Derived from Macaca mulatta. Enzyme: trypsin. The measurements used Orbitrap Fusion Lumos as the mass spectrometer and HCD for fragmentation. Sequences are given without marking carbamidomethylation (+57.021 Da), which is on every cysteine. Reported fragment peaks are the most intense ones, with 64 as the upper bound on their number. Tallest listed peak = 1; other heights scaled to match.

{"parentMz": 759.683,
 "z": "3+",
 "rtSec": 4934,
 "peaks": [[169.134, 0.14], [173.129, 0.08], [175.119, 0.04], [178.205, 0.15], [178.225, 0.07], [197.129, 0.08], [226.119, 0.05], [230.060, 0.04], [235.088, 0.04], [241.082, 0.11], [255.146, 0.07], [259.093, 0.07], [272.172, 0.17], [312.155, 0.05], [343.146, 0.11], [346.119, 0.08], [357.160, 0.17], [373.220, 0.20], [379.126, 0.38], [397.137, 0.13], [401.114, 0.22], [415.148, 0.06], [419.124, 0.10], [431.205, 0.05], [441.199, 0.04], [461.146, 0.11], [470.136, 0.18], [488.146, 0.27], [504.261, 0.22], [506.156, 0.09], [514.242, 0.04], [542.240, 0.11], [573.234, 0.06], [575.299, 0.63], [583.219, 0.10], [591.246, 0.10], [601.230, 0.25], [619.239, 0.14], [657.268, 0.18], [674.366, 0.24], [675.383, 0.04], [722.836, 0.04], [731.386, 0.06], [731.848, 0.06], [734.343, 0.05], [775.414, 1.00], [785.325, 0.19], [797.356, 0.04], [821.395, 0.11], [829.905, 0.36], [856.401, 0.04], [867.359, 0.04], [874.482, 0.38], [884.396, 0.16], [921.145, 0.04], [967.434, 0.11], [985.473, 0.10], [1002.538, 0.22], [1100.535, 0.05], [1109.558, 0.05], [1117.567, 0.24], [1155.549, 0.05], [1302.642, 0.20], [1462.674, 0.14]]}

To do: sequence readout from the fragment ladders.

Neutral mass 2276.027 Da (precursor m/z 759.683, 3+).

y series (read from the C-terminus; start 19.018, water plus a proton):
y1 175.119: +156.101 = R
y2 272.172: +97.053 = P
y3 373.220: +101.048 = T
y4 504.261: +131.041 = M
y5 575.299: +71.038 = A
y6 674.366: +99.067 = V
y7 775.414: +101.048 = T
y8 874.482: +99.068 = V
y9 1002.538: +128.056 = Q
y10 1117.567: +115.029 = D
y12 1302.642: +185.075 = a gap that may be A + N, or G + Q (this step gives no order)
y13 1462.674: +160.032 = C(+57.02)
Final y -> MH+: 814.36 = an unread stretch

b-ion series, N-terminus onward, starting at 1.007 (a proton):
b2 259.093: +258.086 = a mass that would fit E + E
b3 419.124: +160.031 = C(+57.02)
b4 506.156: +87.032 = S
b5 619.239: +113.083 = L/I

Between the cleavages of b 619.239 and y 1462.674, by the precursor mass: 196.13 = a gap that may be P + V (this step gives no order)

Putting the steps together: [258.086]CSL[196.13]C[185.075]DQVTVAMTPR. This is not a full sequence. I and L are not distinguished.

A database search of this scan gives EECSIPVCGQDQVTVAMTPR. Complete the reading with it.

- EE: calculated 258.085, observed 258.086
- PV: calculated 196.121, observed 196.13
- GQ: calculated 185.080, observed 185.075
Calculated mass 2276.024 Da; observed 2276.027 Da.

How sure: 99%
Labelled peaks: {"169.134": "PV-28 internal", "175.119": "y1", "197.129": "PV internal", "241.082": "b2-18", "255.146": "y2-17", "259.093": "b2", "272.172": "y2", "346.119": "CGQ internal", "357.160": "PVC internal", "373.220": "y3", "401.114": "b3-18", "419.124": "b3", "461.146": "CGQD internal", "488.146": "b4-18", "504.261": "y4", "506.156": "b4", "542.240": "PVCGQ internal", "575.299": "y5", "591.246": "a5", "601.230": "b5-18", "619.239": "b5", "657.268": "PVCGQD internal", "674.366": "y6", "722.836": "y13-18^2", "731.848": "y13^2", "775.414": "y7", "797.356": "b7-18", "821.395": "y15-17^2", "829.905": "y15^2", "874.482": "y8", "1002.538": "y9", "1100.535": "y10-17", "1117.567": "y10", "1302.642": "y12", "1462.674": "y13"}